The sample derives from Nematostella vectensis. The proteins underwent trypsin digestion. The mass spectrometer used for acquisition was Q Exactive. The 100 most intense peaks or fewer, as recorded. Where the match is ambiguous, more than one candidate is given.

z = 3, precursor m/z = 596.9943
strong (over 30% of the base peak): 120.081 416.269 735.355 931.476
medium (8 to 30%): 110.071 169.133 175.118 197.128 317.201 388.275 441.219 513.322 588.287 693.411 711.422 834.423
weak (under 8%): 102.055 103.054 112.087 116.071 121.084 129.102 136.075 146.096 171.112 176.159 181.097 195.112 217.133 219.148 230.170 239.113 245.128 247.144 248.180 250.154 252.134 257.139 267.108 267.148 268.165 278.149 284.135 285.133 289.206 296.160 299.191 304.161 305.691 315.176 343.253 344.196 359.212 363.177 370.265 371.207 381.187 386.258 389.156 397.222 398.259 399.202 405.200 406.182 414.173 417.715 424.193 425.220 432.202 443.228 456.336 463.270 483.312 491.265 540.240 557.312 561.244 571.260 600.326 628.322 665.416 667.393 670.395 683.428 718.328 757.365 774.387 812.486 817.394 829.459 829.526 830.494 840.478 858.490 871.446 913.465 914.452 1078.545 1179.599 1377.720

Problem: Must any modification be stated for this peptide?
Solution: Yes, record a TMT 6/10/11-plex tag on the N-terminus.

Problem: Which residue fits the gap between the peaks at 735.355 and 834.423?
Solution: The two peaks differ by 99.068; this matches valine (V), residue mass 99.068.

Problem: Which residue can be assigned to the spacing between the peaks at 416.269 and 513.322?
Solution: The observed gap, 97.053, agrees with the residue mass of proline (P), 97.053.

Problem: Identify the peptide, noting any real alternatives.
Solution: (+229.16)-SVPPTFPVFFHER
Certainty: 0.99

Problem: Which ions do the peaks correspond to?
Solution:
immonium E: 102.06
immonium H: 110.07
immonium R-NH3: 112.09
immonium F: 120.08
immonium F 13C: 121.08
int. VP-CO: 169.13
y1+: 175.12
int. PP: 195.11
int. VP: 197.13
int. FP-CO: 217.13
int. VF-CO: 219.15
intact tag: 230.17
int. HE-CO: 239.11
int. FP: 245.13
int. VF: 247.14
int. FH-CO: 257.14
int. HE: 267.11
int. PPT-H2O: 278.15
int. FH: 285.13
a1+: 289.21
int. PPT: 296.16
y2+: 304.16
b1+: 317.20
int. FPV: 344.20
a2+: 388.28
b2-H2O+: 398.26
int. FHE: 414.17
b2+: 416.27
y6++: 417.72
y3-NH3+: 424.19
int. FFH: 432.20
y3+: 441.22
int. PPTF: 443.23
int. FPVF: 491.27
b3+: 513.32
int. FFHE: 561.24
y4-NH3+: 571.26
y4+: 588.29
int. PVFFH: 628.32
a5+: 683.43
b5-H2O+: 693.41
b5+: 711.42
y5-NH3+: 718.33
y5+: 735.36
int. PVFFHE: 757.37
y6-NH3+: 817.39
a6+: 830.49
y6+: 834.42
b6-H2O+: 840.48
b6+: 858.49
y7-H2O+: 913.47
y7-NH3+: 914.45
y7+: 931.48
y8+: 1078.55
y9+: 1179.60

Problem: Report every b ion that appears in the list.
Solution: b1, b2, b3, b5 and b6.

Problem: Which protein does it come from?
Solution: Calx-beta domain-containing protein (NEMVEDRAFT_v1g246781, A7SQL7), residues 232 to 244.